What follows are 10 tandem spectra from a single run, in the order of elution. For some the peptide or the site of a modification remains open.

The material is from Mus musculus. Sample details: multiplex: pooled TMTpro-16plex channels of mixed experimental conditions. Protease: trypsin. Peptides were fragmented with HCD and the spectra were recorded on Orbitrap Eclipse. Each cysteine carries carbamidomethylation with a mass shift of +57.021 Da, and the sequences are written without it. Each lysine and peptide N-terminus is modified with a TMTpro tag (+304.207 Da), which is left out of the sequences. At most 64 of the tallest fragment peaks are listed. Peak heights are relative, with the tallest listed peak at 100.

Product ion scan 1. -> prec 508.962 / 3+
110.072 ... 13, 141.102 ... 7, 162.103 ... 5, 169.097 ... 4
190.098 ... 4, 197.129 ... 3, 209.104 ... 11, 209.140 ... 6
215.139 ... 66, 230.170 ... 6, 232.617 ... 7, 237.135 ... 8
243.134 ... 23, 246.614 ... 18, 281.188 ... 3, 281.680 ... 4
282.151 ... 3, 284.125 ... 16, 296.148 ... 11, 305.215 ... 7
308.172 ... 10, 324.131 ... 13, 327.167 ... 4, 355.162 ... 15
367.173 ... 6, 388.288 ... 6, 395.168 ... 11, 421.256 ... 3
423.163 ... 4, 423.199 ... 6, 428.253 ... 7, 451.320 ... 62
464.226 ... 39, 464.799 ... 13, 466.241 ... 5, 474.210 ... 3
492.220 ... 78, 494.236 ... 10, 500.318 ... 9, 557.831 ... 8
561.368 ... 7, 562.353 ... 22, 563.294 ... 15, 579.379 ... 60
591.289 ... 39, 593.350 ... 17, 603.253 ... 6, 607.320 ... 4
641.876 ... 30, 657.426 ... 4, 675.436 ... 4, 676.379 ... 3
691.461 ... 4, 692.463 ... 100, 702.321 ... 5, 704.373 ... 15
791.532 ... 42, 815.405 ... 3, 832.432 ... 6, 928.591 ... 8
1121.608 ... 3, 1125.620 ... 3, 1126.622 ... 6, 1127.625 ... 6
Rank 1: none found

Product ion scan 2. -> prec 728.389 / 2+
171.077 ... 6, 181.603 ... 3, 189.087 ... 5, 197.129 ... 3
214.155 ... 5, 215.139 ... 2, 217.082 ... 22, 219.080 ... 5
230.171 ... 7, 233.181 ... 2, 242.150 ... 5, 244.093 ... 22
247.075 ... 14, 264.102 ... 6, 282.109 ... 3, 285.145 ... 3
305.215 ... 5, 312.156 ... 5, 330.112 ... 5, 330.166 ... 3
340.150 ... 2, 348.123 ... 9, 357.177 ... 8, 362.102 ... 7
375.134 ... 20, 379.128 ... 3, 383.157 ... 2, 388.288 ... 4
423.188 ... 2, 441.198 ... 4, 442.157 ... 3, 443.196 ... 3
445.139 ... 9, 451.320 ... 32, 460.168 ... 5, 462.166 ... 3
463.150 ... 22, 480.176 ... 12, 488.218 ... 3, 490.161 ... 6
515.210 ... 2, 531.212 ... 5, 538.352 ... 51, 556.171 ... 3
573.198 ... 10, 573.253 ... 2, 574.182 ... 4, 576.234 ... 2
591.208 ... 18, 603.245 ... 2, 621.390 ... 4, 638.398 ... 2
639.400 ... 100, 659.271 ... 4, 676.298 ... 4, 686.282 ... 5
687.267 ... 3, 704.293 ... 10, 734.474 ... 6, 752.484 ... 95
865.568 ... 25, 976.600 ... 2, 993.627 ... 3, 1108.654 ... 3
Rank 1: none found

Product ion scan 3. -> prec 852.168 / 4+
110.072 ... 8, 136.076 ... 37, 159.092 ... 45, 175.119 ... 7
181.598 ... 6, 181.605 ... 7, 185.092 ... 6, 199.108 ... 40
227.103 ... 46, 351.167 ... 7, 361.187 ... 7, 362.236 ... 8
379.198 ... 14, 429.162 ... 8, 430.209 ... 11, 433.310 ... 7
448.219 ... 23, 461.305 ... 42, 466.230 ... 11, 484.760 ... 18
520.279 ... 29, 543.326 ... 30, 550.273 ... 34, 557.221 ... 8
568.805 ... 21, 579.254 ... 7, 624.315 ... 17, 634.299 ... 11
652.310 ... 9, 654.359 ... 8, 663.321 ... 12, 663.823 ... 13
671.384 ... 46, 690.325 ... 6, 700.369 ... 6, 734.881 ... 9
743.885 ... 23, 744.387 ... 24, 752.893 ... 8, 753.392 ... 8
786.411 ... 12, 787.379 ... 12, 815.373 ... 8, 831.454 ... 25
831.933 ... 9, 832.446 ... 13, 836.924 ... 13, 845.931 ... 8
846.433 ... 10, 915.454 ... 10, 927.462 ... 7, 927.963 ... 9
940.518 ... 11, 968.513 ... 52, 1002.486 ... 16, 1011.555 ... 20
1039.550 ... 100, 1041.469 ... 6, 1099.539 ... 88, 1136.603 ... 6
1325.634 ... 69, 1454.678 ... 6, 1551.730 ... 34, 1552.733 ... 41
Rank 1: not identified
Seems to contain ions of: GVPGSEHAPPPSSWYPEPEPSEDQPSALR (4+), giving y1 175.119, b2 461.305, y5 543.326, y6 671.384, y7 786.411, b6 831.454, y8 915.454, b7 968.513, y9 1002.486, b8 1039.550, y10 1099.539, b9 1136.603, y12 1325.634, y13 1454.678, y14 1551.730

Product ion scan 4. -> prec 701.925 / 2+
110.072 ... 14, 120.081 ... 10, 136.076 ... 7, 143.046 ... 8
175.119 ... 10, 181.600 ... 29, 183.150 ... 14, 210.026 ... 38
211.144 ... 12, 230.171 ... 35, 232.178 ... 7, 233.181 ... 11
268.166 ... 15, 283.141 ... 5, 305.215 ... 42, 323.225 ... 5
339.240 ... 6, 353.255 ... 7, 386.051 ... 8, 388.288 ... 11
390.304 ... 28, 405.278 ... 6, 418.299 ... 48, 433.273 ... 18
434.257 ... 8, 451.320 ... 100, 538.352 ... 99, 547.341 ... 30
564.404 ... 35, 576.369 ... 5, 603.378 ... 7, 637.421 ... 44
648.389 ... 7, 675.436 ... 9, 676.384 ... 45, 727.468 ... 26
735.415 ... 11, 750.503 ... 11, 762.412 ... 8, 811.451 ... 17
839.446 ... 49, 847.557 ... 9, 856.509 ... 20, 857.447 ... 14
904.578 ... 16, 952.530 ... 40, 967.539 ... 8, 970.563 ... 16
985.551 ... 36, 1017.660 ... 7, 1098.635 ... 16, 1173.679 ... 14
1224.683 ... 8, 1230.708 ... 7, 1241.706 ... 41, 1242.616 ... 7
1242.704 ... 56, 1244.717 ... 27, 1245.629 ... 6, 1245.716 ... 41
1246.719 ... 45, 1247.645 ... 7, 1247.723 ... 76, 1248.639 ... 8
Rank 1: unassigned

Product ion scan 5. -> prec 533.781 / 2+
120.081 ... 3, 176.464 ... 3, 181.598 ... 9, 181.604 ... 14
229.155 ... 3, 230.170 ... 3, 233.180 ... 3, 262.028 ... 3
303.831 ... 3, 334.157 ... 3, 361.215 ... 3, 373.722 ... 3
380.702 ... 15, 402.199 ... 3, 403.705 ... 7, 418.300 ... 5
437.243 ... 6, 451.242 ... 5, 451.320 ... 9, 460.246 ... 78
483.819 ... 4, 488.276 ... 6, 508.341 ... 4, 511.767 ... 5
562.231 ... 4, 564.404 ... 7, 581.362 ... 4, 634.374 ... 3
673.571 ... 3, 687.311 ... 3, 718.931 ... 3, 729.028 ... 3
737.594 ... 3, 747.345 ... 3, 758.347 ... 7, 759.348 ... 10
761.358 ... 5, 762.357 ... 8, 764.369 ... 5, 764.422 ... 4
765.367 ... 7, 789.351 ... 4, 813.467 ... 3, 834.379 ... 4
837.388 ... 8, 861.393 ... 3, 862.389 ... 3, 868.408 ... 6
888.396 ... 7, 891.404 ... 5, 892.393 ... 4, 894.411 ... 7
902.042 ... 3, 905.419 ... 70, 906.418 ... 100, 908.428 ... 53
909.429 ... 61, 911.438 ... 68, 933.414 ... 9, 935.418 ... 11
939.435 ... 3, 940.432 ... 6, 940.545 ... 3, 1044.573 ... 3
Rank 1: unidentified

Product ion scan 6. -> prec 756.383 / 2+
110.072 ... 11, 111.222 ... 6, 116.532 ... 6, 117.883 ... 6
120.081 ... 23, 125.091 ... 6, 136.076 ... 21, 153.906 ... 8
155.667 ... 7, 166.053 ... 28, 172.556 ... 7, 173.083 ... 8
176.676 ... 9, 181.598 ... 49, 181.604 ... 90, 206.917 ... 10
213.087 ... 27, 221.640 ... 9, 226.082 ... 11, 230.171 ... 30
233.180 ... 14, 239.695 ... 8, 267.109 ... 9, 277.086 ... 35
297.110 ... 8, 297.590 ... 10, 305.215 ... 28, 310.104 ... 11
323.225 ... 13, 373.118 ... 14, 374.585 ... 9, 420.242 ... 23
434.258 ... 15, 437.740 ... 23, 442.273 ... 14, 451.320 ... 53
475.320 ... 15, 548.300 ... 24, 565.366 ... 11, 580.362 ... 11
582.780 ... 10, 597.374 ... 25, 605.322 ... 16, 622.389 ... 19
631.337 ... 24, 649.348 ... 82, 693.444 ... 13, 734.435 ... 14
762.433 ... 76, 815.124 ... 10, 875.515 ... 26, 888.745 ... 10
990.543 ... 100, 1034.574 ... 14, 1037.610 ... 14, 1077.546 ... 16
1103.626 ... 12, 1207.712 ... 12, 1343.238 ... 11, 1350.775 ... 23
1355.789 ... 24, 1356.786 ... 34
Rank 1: no reliable match

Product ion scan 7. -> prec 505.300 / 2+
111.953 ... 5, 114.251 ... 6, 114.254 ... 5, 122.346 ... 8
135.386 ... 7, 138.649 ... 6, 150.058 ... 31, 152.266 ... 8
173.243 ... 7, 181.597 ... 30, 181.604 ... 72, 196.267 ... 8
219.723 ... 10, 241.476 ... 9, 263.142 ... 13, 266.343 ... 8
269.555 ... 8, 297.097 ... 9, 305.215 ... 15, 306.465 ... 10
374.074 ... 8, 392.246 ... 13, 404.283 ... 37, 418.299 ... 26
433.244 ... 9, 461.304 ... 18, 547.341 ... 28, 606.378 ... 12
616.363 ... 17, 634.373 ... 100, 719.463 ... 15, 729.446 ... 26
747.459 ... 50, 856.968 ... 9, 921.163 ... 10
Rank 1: no reliable match

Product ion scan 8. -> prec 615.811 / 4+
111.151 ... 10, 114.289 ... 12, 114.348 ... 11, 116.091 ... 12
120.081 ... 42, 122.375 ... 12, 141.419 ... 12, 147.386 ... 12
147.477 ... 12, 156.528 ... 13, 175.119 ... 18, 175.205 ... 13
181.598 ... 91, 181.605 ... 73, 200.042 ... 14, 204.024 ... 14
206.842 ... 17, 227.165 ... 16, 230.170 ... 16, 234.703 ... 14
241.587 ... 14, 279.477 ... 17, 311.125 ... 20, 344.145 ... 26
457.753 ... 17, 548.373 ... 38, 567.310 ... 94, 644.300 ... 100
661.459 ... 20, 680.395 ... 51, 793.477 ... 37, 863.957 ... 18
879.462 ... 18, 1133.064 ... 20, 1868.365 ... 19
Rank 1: no peptide assigned

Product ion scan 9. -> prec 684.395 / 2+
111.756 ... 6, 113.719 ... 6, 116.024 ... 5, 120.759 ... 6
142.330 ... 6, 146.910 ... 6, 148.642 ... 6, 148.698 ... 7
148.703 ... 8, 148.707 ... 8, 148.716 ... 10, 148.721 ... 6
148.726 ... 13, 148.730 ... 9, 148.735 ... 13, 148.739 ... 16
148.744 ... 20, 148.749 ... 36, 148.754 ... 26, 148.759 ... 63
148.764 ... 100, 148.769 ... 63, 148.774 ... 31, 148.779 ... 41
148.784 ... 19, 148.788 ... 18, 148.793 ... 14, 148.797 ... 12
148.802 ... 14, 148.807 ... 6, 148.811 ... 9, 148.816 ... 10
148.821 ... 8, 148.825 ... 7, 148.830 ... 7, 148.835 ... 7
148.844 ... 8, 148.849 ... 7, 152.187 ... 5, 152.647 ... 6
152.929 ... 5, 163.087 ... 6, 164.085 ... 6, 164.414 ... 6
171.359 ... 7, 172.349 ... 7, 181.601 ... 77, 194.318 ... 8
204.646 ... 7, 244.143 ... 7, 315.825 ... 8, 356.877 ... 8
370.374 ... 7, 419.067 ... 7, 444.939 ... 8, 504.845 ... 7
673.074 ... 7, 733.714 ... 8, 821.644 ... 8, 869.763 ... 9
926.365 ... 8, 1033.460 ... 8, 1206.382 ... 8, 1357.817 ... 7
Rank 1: none found

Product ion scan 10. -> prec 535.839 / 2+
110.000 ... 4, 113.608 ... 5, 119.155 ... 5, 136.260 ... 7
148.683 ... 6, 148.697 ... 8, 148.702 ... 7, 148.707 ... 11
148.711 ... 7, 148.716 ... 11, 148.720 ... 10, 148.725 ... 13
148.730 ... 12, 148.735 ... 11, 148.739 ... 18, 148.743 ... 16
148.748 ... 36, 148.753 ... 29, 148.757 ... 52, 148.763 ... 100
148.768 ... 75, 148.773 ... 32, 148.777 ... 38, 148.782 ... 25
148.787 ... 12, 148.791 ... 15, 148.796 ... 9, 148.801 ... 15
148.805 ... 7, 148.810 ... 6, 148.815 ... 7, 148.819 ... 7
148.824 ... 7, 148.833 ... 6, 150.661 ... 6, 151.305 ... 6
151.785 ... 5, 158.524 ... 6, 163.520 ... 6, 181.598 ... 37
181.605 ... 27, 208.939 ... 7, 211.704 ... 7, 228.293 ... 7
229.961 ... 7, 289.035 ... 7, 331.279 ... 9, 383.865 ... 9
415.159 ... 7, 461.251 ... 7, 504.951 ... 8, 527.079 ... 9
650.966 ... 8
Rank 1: no reliable match